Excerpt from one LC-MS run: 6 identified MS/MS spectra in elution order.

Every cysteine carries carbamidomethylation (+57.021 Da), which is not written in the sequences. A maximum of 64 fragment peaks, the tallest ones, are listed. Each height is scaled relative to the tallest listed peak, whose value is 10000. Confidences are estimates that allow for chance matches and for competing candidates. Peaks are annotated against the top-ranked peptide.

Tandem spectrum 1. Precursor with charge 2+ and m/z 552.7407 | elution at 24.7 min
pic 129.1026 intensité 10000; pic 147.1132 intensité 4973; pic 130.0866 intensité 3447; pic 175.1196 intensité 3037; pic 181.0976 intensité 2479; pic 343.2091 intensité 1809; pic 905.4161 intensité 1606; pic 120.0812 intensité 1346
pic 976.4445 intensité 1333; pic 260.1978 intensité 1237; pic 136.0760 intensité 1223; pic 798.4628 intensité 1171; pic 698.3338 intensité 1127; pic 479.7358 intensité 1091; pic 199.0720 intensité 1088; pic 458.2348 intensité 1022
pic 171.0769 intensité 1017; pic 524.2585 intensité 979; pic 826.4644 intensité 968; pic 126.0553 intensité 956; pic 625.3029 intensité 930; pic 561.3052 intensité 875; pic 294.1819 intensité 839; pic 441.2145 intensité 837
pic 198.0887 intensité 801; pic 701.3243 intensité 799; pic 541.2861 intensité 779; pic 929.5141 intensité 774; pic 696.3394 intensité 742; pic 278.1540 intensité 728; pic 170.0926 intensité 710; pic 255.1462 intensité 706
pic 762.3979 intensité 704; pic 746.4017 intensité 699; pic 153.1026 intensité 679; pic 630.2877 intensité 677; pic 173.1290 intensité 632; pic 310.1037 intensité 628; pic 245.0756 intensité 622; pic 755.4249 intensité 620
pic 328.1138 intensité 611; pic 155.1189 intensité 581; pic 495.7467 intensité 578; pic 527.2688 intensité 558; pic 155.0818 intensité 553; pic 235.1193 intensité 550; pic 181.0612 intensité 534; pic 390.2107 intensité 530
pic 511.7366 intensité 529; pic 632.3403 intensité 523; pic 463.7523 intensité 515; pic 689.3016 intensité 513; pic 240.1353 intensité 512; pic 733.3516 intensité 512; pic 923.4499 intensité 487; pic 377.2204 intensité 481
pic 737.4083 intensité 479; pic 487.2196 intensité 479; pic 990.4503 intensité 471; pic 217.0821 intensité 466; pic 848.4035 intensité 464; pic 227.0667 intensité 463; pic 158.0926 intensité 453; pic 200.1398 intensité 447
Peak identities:
147.1132: y1
294.1819: y2
441.2145: y3
689.3016: y5
129.1026: y1-H2O
130.0866: y1-NH3
377.2204: y3-CH4SO
625.3029: y5-CH4SO
696.3394: y6-CH4SO
198.0887: b2-H2O
199.0720: b2-NH3
328.1138: b3-NH3
120.0812: Imm-F
Sequence: QSEATM[Oxidation]M[Oxidation]FK
Posterior probability: 99%
Elemental formula: C45H73N11O17S2
Monoisotopic mass: 1103.4627 Da
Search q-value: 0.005
Neutral mass: 1103.467 Da

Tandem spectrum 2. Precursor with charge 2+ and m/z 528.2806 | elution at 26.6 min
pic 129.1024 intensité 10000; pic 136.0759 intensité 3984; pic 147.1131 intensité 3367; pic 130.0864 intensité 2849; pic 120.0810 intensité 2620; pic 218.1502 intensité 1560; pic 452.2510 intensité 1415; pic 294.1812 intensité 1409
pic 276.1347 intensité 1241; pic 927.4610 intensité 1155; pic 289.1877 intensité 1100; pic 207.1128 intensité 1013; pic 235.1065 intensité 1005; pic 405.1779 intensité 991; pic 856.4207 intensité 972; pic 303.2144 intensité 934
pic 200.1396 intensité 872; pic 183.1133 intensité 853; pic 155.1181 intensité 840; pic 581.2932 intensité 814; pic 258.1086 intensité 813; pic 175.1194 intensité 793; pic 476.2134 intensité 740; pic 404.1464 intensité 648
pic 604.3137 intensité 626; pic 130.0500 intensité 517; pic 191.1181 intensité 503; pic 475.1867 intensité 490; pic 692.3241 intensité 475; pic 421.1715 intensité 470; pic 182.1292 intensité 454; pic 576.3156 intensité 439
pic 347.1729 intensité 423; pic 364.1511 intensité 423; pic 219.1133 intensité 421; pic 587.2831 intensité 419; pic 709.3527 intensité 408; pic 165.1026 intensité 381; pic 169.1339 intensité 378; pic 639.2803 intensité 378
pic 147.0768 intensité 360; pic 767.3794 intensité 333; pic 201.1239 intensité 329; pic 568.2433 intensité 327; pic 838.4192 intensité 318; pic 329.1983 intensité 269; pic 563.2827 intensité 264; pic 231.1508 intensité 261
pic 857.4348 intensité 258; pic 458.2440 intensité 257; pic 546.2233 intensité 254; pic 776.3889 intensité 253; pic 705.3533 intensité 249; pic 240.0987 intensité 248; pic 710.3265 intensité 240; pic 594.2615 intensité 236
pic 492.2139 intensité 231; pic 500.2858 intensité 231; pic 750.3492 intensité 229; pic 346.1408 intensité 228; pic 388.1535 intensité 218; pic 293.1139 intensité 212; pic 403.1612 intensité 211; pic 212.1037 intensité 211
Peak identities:
147.1131: y1
218.1502: y2
289.1877: y3
452.2510: y4
581.2932: y5
709.3527: y6
856.4207: y7
927.4610: y8
200.1396: b2
604.3137: b5
767.3794: b6
129.1024: y1-H2O
130.0864: y1-NH3
201.1239: y2-NH3
563.2827: y5-H2O
692.3241: y6-NH3
182.1292: b2-H2O
183.1133: b2-NH3
329.1983: b3-H2O
458.2440: b4-NH3
587.2831: b5-NH3
750.3492: b6-NH3
576.3156: a5
191.1181: internal-AF-CO
207.1128: internal-YA-CO
219.1133: internal-AF
235.1065: internal-YA
240.0987: internal-QE-H2O
258.1086: internal-QE
276.1347: internal-FQ
293.1139: internal-EY
346.1408: internal-EYA-H2O
347.1729: internal-AFQ
364.1511: internal-EYA
403.1612: internal-QEY-H2O
405.1779: internal-FQE
421.1715: internal-QEY
476.2134: internal-AFQE
568.2433: internal-FQEY
120.0810: Imm-F
136.0759: Imm-Y
Sequence: KAFQEYAAK
Posterior probability: 99%
Elemental formula: C49H74N12O14
Monoisotopic mass: 1054.5447 Da
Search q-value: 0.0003
Neutral mass: 1054.547 Da

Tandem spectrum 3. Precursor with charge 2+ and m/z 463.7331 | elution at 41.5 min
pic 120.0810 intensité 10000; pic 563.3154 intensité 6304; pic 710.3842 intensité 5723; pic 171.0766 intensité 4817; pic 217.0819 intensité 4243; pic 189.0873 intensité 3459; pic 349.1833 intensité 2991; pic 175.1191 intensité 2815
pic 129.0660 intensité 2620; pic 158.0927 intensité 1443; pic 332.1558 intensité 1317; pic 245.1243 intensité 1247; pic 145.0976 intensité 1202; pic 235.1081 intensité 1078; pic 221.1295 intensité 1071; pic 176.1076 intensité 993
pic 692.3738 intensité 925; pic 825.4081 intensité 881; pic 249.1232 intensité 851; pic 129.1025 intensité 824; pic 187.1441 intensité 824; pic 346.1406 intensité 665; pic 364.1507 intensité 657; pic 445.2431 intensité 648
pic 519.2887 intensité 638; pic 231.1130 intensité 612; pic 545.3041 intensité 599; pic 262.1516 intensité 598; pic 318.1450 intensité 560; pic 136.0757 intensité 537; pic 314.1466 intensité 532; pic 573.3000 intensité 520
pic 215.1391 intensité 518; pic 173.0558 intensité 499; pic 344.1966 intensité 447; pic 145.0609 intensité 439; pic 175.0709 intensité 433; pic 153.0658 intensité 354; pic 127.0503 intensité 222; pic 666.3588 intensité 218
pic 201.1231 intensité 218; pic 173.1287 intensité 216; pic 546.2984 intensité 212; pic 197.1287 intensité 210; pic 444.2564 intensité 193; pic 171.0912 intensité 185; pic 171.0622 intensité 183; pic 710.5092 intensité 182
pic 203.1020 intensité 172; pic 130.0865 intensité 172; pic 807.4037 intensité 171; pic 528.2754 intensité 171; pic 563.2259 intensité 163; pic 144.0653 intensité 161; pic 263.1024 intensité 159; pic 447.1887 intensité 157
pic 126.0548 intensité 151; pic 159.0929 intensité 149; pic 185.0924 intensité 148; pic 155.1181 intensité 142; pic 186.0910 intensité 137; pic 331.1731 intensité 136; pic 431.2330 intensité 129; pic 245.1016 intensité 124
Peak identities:
175.1191: y1
262.1516: y2
349.1833: y3
563.3154: y5
710.3842: y6
825.4081: y7
217.0819: b2
364.1507: b3
158.0927: y1-NH3
245.1243: y2-NH3
331.1731: y3-H2O
332.1558: y3-NH3
444.2564: y4-H2O
445.2431: y4-NH3
545.3041: y5-H2O
692.3738: y6-H2O
807.4037: y7-H2O
346.1406: b3-H2O
447.1887: b4-H2O
189.0873: a2
173.1287: internal-LS-CO
175.0709: internal-SS
187.1441: internal-TL-CO
197.1287: internal-TL-H2O
201.1231: internal-LS
215.1391: internal-TL
221.1295: internal-FT-CO
231.1130: internal-FT-H2O
235.1081: internal-DF-CO
249.1232: internal-FT
263.1024: internal-DF
120.0810: Imm-F
Sequence: TDFTLSSR
Posterior probability: 99%
Elemental formula: C39H63N11O15
Monoisotopic mass: 925.4505 Da
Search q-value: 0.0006
Neutral mass: 925.452 Da

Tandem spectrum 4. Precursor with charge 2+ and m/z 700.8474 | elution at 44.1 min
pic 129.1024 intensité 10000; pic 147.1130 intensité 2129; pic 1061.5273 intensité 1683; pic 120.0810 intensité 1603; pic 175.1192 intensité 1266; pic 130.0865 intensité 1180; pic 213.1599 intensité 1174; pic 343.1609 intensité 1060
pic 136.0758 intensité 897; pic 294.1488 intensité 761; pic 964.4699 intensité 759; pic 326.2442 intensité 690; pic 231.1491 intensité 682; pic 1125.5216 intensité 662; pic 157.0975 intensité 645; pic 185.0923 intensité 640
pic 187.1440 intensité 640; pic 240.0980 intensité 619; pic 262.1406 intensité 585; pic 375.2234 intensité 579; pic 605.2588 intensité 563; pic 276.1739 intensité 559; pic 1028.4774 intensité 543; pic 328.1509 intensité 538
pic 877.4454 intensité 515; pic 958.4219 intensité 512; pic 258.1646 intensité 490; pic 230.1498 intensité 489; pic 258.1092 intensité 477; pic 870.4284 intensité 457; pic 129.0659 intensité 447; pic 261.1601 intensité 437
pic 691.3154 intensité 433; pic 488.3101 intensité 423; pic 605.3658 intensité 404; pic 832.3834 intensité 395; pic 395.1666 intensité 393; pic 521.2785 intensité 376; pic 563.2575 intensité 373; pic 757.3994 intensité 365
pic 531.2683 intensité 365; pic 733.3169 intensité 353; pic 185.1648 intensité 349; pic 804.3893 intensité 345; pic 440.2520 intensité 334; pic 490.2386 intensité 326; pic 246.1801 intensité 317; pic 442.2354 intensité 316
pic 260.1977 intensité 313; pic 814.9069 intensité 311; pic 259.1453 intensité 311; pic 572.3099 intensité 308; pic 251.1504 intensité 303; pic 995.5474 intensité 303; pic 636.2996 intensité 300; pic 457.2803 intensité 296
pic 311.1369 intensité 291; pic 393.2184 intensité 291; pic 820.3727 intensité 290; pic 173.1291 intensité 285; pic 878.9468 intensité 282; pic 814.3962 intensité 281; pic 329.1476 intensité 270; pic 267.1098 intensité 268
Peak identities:
147.1130: y1
294.1488: y2
393.2184: y3
521.2785: y4
636.2996: y5
1028.4774: y9
1125.5216: y10
563.2575: y10(2+)
276.1739: b2
129.1024: y1-H2O
130.0865: y1-NH3
230.1498: y2-CH4SO
457.2803: y4-CH4SO
877.4454: y8-CH4SO
964.4699: y9-CH4SO
1061.5273: y10-CH4SO
531.2683: y10-CH4SO(2+)
258.1646: b2-H2O
259.1453: b2-NH3
343.1609: internal-DQV
605.2588: internal-PSGTFD
120.0810: Imm-F
Sequence: KFPSGTFDQVM[Oxidation]K
Posterior probability: 99%
Elemental formula: C63H97N15O19S
Monoisotopic mass: 1399.6806 Da
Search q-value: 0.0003
Neutral mass: 1399.680 Da

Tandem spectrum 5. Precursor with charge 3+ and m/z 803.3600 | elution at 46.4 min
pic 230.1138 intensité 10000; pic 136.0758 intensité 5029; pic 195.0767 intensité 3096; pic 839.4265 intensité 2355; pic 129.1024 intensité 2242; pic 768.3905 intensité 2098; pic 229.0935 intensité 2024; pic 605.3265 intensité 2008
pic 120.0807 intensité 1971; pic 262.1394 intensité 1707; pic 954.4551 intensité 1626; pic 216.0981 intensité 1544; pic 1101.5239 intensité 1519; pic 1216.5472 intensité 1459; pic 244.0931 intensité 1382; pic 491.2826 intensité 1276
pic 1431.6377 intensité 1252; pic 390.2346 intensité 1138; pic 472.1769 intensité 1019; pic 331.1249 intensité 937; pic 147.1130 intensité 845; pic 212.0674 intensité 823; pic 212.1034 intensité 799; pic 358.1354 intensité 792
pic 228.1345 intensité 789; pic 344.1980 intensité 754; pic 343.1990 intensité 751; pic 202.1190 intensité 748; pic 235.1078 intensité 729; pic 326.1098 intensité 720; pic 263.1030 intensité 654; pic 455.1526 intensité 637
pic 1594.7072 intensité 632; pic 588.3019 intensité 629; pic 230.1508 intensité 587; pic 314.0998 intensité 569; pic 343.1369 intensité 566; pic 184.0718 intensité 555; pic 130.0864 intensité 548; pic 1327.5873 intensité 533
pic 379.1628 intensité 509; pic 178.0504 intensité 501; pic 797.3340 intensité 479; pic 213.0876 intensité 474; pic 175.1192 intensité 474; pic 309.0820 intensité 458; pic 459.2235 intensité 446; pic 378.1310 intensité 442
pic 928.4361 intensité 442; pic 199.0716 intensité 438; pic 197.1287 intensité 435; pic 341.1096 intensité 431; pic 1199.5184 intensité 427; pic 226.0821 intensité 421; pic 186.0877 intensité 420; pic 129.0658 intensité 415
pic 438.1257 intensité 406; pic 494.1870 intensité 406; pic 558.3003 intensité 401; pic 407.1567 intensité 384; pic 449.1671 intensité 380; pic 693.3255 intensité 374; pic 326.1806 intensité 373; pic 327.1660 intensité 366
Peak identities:
147.1130: y1
262.1394: y2
390.2346: y3
491.2826: y4
605.3265: y5
768.3905: y6
839.4265: y7
954.4551: y8
1101.5239: y9
1216.5472: y10
1431.6377: y12
1594.7072: y13
230.1138: b2
343.1990: b3
129.1024: y1-H2O
130.0864: y1-NH3
588.3019: y5-NH3
1199.5184: y10-NH3
1327.5873: y11-NH3
212.1034: b2-H2O
213.0876: b2-NH3
202.1190: a2
216.0981: internal-SQ
226.0821: internal-NE-H2O
228.1345: internal-IN
229.0935: internal-NN
230.1508: internal-TK
235.1078: internal-AY
244.0931: internal-NE
263.1030: internal-DF
331.1249: internal-SQD
343.1369: internal-NNN
358.1354: internal-NNE
378.1310: internal-DFD
379.1628: internal-YSQ
407.1567: internal-NEY
449.1671: internal-DFDA
459.2235: internal-NTKD
472.1769: internal-NNNE
494.1870: internal-NEYS
120.0807: Imm-F
136.0758: Imm-Y
Sequence: TQINNNEYSQDFDAYNTKDK
Posterior probability: 99%
Elemental formula: C102H150N28O40
Monoisotopic mass: 2407.0564 Da
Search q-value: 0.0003
Neutral mass: 2407.058 Da

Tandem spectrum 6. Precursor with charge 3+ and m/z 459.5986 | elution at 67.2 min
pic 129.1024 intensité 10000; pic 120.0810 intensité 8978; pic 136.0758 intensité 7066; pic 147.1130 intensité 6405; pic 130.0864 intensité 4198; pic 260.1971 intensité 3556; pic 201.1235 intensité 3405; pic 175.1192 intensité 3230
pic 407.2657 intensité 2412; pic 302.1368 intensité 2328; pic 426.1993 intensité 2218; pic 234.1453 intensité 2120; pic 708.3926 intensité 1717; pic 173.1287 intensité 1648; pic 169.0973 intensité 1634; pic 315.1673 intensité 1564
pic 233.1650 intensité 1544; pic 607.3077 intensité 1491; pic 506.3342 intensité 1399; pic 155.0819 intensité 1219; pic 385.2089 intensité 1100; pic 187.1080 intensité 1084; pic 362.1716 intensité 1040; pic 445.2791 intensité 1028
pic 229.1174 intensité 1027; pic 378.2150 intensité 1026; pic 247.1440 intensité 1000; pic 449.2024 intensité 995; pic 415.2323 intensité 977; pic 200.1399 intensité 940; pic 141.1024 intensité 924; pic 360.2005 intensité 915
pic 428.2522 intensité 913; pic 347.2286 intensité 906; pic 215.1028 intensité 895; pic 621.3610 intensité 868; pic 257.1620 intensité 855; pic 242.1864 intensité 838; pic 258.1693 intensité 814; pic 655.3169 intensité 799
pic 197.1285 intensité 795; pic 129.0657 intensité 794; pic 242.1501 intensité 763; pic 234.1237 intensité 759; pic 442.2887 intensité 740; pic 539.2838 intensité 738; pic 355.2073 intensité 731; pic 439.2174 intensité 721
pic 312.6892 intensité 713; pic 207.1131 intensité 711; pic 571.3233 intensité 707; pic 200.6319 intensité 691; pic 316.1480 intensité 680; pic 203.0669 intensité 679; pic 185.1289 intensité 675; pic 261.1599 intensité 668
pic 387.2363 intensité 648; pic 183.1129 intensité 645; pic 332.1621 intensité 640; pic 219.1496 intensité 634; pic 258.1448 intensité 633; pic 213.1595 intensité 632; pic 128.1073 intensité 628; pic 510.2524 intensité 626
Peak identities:
147.1130: y1
260.1971: y2
407.2657: y3
506.3342: y4
621.3610: y5
708.3926: y6
200.1399: b2
315.1673: b3
428.2522: b4
129.1024: y1-H2O
130.0864: y1-NH3
242.1864: y2-H2O
183.1129: b2-NH3
539.2838: b5-NH3
302.1368: internal-SDV
316.1480: internal-LSD
362.1716: internal-DVF
449.2024: internal-SDVF
120.0810: Imm-F
Sequence: AKDLQLSDVFLK
Posterior probability: 99%
Elemental formula: C63H105N15O19
Monoisotopic mass: 1375.7711 Da
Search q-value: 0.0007
Neutral mass: 1375.774 Da

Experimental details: The proteins had been digested by trypsin. Fragmentation was carried out by HCD, with Q Exactive as the instrument.